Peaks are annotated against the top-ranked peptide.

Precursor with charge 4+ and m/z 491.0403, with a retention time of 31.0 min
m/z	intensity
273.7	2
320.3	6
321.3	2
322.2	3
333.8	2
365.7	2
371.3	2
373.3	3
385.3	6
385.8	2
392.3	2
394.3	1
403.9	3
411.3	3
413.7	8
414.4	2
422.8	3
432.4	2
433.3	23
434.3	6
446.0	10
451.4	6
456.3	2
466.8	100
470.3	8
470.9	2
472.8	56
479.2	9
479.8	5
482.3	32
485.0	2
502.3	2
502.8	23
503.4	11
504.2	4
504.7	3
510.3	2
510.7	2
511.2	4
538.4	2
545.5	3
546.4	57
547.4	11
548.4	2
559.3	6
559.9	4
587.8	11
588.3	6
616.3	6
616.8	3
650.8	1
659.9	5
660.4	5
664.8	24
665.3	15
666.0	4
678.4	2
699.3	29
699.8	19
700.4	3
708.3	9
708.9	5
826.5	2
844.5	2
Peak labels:
- b6++, 422.8
- b1, 433.3
- y5++, 446.0
- y1, 451.4
- y11+++, 472.8
- b7++, 479.2
- y6++, 502.8
- b2, 546.4
- b2 13C, 547.4
- y8++, 587.8
- y11++, 708.3
Top hit: (+304.21)-QLPSGGLNGRPEK(+304.21)
ID confidence: confident, 99%
Next best: none
Modified residues: a TMTpro tag on the N-terminus and a TMTpro tag on K13
Theoretical neutral mass: 1960.1351 Da
Error: -1.5 ppm
Intensity explained: 36%
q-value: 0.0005
Taxon: Homo sapiens
Measured neutral mass: 1960.132 Da
Residues the ladder does not order: P3-G5, G9-E12

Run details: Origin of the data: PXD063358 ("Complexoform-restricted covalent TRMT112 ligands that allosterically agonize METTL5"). The sample originates from Homo sapiens. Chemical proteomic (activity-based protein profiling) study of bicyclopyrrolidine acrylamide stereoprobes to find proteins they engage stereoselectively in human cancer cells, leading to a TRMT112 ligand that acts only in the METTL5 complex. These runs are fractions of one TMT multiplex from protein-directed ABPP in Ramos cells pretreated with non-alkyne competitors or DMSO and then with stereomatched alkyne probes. The sample: strain: Ramos; material: cells; extract: streptavidin enrichment of probe-labelled proteins (protein-directed ABPP); method: TMT multiplex, MS3, Orbitrap; multiplexed conditions: DMSO or competitors FWG-1A, FWG-1B, FWG-2A, FWG-2B (50 µM, 3 h) followed by alkyne probes FWG-3A, FWG-3B, FWG-4A, FWG-4B (10 µM, 1 h); fraction: 08. Protein cleavage by trypsin. The fragments were produced by CID. MS2 resolution: low (0.5 m/z tolerance).